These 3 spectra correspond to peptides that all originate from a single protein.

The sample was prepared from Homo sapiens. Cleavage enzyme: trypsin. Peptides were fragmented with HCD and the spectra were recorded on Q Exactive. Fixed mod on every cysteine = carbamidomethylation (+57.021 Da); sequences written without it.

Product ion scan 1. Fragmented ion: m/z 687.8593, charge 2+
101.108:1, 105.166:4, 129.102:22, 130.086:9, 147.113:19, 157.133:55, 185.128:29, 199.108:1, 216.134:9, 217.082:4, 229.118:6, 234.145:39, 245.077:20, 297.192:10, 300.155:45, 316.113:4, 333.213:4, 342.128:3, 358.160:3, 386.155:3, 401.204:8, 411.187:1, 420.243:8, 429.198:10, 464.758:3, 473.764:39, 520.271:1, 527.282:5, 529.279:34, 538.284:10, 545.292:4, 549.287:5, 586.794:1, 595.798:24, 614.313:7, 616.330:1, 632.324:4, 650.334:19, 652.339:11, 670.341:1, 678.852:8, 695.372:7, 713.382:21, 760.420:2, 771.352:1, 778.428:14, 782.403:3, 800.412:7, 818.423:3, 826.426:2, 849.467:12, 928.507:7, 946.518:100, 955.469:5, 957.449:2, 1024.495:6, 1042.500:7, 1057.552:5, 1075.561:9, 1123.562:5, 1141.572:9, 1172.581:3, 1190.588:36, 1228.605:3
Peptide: ALDEPAKTESVSK
Estimated probability: 99%
Next best: none
Marked peaks: 101.108 = imm K, 129.102 = y1-H2O, 130.086 = y1-NH3, 147.113 = y1, 157.133 = a2, 185.128 = b2, 216.134 = y2-H2O, 217.082 = int ES, 229.118 = int LD, 234.145 = y2, 245.077 = int DE, 297.192 = int PAK, 300.155 = b3, 333.213 = y3, 342.128 = int DEP, 358.160 = int LDE, 401.204 = a4, 411.187 = b4-H2O, 420.243 = y4, 429.198 = b4, 464.758 = y9-H2O^2, 473.764 = y9^2, 527.282 = int PAKTE, 529.279 = y10-H2O^2, 538.284 = y10^2, 549.287 = y5, 586.794 = y11-H2O^2, 595.798 = y11^2, 614.313 = int PAKTES, 632.324 = y6-H2O, 650.334 = y6, 652.339 = y12^2, 678.852 = parent-H2O^2, 760.420 = y7-H2O, 778.428 = y7, 826.426 = b8, 849.467 = y8, 928.507 = y9-H2O, 946.518 = y9, 955.469 = b9, 1024.495 = b10-H2O, 1042.500 = b10, 1057.552 = y10-H2O, 1075.561 = y10, 1123.562 = b11-H2O, 1141.572 = b11, 1172.581 = y11-H2O, 1190.588 = y11, 1228.605 = b12

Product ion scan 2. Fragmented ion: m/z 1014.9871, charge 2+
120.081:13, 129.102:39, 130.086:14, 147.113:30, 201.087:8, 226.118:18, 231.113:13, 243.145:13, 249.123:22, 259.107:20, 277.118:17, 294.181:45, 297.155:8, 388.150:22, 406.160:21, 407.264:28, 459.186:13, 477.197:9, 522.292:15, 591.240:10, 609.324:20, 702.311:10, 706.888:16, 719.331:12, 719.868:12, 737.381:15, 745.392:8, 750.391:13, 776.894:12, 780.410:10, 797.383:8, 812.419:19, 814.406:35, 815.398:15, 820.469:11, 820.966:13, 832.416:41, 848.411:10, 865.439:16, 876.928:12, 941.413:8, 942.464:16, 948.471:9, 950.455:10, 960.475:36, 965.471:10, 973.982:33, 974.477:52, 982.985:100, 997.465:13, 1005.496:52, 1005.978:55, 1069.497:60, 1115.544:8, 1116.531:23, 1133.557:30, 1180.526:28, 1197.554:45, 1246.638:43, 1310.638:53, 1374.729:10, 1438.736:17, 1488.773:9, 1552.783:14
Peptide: EFEANKLQGM(ox)QQSDLFK
Estimated probability: 99%
Next best: none
Marked peaks: 120.081 = imm F, 129.102 = y1-H2O, 130.086 = y1-NH3, 147.113 = y1, 201.087 = int EA, 243.145 = int NK, 249.123 = a2, 259.107 = b2-H2O, 277.118 = b2, 294.181 = y2, 388.150 = b3-H2O, 406.160 = b3, 407.264 = y3, 459.186 = b4-H2O, 477.197 = b4, 522.292 = y4, 591.240 = b5, 609.324 = y5, 702.311 = b6-NH3, 719.331 = b6, 719.868 = y12^2, 737.381 = y6, 776.894 = y13^2, 814.406 = b7-H2O, 815.398 = b7-NH3, 832.416 = b7, 848.411 = y7-NH3, 865.439 = y7, 876.928 = y15^2, 942.464 = b8-H2O, 948.471 = y8-CH4SO, 960.475 = b8, 982.985 = parent-CH4SO^2, 1005.496 = y9-CH4SO, 1005.978 = parent-H2O^2, 1069.497 = y9, 1133.557 = y10-CH4SO, 1180.526 = y10-NH3, 1197.554 = y10, 1246.638 = y11-CH4SO, 1310.638 = y11, 1374.729 = y12-CH4SO, 1438.736 = y12, 1488.773 = y13-CH4SO, 1552.783 = y13

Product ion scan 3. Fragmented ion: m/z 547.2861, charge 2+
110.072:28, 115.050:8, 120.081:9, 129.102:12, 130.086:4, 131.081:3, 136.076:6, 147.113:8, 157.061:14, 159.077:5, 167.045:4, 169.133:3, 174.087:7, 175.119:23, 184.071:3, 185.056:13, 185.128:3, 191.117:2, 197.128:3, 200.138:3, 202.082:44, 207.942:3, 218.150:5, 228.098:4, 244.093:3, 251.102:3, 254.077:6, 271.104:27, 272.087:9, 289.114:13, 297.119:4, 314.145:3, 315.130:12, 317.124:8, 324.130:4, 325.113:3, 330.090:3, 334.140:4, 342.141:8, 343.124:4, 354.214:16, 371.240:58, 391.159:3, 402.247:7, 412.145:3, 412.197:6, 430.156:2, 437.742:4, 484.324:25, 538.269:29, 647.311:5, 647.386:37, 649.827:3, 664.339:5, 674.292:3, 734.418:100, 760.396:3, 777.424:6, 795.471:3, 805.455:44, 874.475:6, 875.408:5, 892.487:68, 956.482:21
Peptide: SNSASYIPVR
Estimated probability: 99%
Next best: none
Marked peaks: 131.081 = int SA-CO, 136.076 = imm Y, 159.077 = int SA, 169.133 = int PV-CO, 174.087 = a2, 175.119 = y1, 184.071 = b2-H2O, 185.056 = b2-NH3, 197.128 = int PV, 202.082 = b2, 251.102 = int SY, 271.104 = b3-H2O, 272.087 = b3-NH3, 289.114 = b3, 342.141 = b4-H2O, 343.124 = b4-NH3, 354.214 = y3-NH3, 371.240 = y3, 430.156 = b5-NH3, 437.742 = y8-H2O^2, 484.324 = y4, 647.386 = y5, 734.418 = y6, 805.455 = y7, 874.475 = y8-H2O, 892.487 = y8

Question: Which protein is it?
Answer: Muscular LMNA-interacting protein (MLIP, Q5VWP3).

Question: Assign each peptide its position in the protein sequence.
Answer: EFEANKLQGMQQSDLFK (121-137), SNSASYIPVR (358-367), ALDEPAKTESVSK (764-776).

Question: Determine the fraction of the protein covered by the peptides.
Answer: Covered residues: 40/993 (4%).